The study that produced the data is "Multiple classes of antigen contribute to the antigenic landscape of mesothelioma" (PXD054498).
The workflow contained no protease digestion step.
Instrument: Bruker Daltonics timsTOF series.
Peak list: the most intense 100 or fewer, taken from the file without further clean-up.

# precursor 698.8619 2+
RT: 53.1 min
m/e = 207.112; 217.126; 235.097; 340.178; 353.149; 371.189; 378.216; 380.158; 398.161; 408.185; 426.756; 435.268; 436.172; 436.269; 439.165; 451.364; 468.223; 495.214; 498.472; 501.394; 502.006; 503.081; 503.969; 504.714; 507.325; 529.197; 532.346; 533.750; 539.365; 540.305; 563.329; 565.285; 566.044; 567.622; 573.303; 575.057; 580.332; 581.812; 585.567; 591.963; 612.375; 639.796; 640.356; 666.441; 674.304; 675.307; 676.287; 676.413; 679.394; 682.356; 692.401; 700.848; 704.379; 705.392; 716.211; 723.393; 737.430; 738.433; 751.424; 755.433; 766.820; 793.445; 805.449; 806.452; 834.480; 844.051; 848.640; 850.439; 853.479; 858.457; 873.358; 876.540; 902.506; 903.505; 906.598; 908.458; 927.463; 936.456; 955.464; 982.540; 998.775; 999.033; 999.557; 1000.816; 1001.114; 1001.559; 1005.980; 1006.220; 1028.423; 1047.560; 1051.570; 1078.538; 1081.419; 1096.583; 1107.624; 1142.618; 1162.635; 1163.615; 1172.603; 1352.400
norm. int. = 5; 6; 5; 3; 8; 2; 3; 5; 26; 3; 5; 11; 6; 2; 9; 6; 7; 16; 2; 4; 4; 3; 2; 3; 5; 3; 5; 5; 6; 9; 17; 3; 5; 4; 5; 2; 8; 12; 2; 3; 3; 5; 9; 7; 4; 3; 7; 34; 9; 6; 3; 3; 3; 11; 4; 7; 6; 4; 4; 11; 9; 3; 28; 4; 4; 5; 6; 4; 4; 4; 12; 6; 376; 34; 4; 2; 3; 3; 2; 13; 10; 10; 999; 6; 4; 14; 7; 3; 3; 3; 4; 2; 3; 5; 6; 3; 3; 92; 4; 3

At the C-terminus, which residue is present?
F (phenylalanine).

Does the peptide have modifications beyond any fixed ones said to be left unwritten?
None to report.

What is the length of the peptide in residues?
The peptide is 11 residues long.

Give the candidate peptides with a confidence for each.
  SFYPPELQLRF: 0.99

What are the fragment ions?
999.557 = y8, 902.506 = y7, 903.505 = y7 iso1, 676.413 = y5, 805.449 = y6, 398.161 = b3, 563.329 = y4, 495.214 = b4, 982.540 = y8-17, 581.812 = y9^2+, 435.268 = y3, 737.430 = internal PELQLR, 380.158 = b3-18, 573.303 = y9-17^2+, 207.112 = a2, 806.452 = y6 iso1, 738.433 = internal PELQLR iso1, 408.185 = internal FYP, 1162.635 = y9, 436.269 = y3 iso1, 371.189 = internal ELQ

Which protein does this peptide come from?
IgG receptor FcRn large subunit p51 (FCGRT, P55899), residues 225 to 235.

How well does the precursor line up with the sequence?
Theory gives m/z 698.8666; the error is then -6.8 ppm.

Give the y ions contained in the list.
y3, y4, y5, y6, y7, y8 and y9.

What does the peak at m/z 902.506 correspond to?
The ion y7 gives the peak at m/z 902.506; it corresponds to the last 7 residues (PELQLRF), charge 1+.